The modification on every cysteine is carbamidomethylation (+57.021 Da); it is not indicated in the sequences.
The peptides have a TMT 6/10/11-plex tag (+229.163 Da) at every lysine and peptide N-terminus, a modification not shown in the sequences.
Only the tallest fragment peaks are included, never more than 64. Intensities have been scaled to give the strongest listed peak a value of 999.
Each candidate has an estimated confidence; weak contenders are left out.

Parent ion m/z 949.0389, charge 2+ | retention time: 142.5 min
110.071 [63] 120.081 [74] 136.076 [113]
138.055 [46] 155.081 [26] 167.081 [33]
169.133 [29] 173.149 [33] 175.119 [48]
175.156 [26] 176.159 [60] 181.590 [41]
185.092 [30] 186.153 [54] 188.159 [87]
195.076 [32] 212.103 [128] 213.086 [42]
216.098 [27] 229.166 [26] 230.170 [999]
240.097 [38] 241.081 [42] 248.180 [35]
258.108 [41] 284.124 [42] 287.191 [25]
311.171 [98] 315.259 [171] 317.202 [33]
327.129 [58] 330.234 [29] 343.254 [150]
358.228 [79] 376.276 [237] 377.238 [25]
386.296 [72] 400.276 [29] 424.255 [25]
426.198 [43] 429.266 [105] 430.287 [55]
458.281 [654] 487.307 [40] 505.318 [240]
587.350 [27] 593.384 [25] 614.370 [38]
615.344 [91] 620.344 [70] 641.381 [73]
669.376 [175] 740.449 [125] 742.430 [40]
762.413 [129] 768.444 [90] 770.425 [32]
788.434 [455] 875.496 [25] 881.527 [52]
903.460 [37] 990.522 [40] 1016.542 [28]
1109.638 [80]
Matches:
1. IDPNVLLDPADEK (secure)
Modified residues: only the fixed ones; Formula: C79[13C]8H143N17[15N]2O27; Theoretical neutral mass: 1896.0610 Da; Precursor error: +1.2 ppm; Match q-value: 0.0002; From protein: RNA polymerase II-associated factor 1 homolog (PAF1, A0A0B8RTE2); Precursor neutral mass: 1896.063 Da
Matched peaks:
| m/z | ion |
|---|---|
| 185.092 | internal-DP-CO |
| 212.103 | internal-PN |
| 213.086 | internal-DP |
| 230.170 | cleaved tag |
| 284.124 | internal-DPA |
| 311.171 | internal-PNV |
| 315.259 | a1 |
| 327.129 | internal-DPN |
| 343.254 | b1 |
| 376.276 | y1 |
| 424.255 | internal-PNVL |
| 426.198 | internal-DPNV |
| 430.287 | a2 |
| 458.281 | b2 |
| 487.307 | y2-H2O |
| 505.318 | y2 |
| 620.344 | y3 |
| 641.381 | a4 |
| 669.376 | b4 |
| 740.449 | a5 |
| 768.444 | b5 |
| 770.425 | y5-H2O |
| 788.434 | y5 |
| 881.527 | b6 |
| 903.460 | y6 |
| 1016.542 | y7 |
| 1109.638 | b8 |

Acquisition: Sampled organism(s): Sus scrofa domesticus. Conditions of this sample: material: lung tissue; tmt mix: control and hydrogen sulfide inhalation lung samples; fraction: fraction 4. The protease here was trypsin. MS instrument: Orbitrap Fusion Lumos | fragmentation: HCD.